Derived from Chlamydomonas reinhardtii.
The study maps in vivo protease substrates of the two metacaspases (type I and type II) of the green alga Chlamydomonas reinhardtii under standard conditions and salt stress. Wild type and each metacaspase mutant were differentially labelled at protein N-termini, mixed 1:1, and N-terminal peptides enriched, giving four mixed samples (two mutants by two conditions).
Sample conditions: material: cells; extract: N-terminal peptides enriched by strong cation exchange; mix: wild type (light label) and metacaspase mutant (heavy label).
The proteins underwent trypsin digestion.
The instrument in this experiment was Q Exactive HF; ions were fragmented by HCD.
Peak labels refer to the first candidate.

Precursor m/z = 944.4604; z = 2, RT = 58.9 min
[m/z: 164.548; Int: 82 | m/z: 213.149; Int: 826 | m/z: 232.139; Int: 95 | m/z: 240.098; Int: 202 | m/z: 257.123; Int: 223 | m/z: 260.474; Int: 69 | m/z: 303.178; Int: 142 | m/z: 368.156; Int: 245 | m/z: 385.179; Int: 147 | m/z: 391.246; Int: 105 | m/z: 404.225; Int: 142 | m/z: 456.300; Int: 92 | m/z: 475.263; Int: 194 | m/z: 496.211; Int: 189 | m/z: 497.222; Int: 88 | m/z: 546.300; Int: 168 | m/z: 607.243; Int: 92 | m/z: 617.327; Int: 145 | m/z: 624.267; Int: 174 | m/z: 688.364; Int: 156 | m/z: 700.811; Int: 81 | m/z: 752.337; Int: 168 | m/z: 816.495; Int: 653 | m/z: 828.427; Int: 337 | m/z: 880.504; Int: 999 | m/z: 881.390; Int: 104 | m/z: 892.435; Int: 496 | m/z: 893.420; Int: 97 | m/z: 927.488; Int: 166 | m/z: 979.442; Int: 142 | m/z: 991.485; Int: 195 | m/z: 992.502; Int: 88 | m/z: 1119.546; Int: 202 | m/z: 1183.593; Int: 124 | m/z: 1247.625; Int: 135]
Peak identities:
  892.435 y(10)
  828.427 y(10)-CH4SO
  368.156 b(3)-NH3
  257.123 b(2)
  1119.546 y(12)
  240.098 b(2)-NH3
  991.485 y(11)
  475.263 y(5)
  496.211 b(4)-NH3
  624.267 b(5)-NH3
  546.300 y(6)
  752.337 b(6)-NH3
  688.364 y(8)
  385.179 b(3)
  617.327 y(7)
  303.178 y(3)
  404.225 y(4)
  979.442 b(8)-NH3
  1247.625 y(13)
  232.139 y(2)
Best hit: QQQQQQQVGM[+15.9949]AAAATAGR - 99%
Mods: oxidation on M10
Elemental formula: C74H126N28O28S
Monoisotopic mass: 1886.9017 Da
Precursor error: +2.4 ppm
Explained intensity: 52%
Bonds covered: 13 of 17
Source protein: Polymerase nucleotidyl transferase domain-containing protein (CHLRE_12g552650v5, A0A2K3D616)
Protein's organism: Chlamydomonas reinhardtii